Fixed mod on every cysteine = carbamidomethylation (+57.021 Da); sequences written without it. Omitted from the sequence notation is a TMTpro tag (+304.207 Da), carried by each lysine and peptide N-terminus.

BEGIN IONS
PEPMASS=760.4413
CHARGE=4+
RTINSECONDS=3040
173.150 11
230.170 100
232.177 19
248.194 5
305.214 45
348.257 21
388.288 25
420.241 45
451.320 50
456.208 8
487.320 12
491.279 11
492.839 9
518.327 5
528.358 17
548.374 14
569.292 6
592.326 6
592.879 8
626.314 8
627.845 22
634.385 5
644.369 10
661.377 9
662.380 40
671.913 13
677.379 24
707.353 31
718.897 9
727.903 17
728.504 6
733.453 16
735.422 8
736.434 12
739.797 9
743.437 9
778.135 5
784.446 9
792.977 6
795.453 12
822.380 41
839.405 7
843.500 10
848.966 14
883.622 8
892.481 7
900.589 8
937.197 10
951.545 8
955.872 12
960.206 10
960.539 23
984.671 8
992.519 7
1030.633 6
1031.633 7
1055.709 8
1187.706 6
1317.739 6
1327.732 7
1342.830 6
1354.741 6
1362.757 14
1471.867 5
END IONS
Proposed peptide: DATDDKVTIESAEATKK
Confidence in the match: 99%
Modified residues: only the fixed ones
Formula: C107[13C]28H228N24[15N]8O44
Theoretical neutral mass: 3037.7289 Da
Precursor error: +2.4 ppm
Matched intensity: 49%
Bond coverage: 16 of 16
Organism: Arabidopsis thaliana
Order not fixed by the main ion series: none
Assignments:
305.21  cleaved tag
420.24  b1
451.32  y1
491.28  b2
492.84  y3(2+)
528.36  y4(2+)
592.33  b3
592.88  y5(2+)
627.85  b6(2+)
671.91  y7(2+)
677.38  b7(2+)
707.35  b4
718.90  b8-H2O(2+)
727.90  b8(2+)
736.43  y8(2+)
739.80  y12(3+)
778.14  y13(3+)
784.45  b9(2+)
792.98  y9(2+)
822.38  b5
843.50  y10(2+)
848.97  b10(2+)
883.62  y2
892.48  b11(2+)
984.67  y3
992.52  b13(2+)
1055.71  y4
1342.83  y7
1471.87  y8

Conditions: The origin of the sample is Arabidopsis thaliana. Conditions of this sample: material: seedlings; medium: MS solid medium. Proteins were digested with trypsin. Setup: Q Exactive HF, HCD.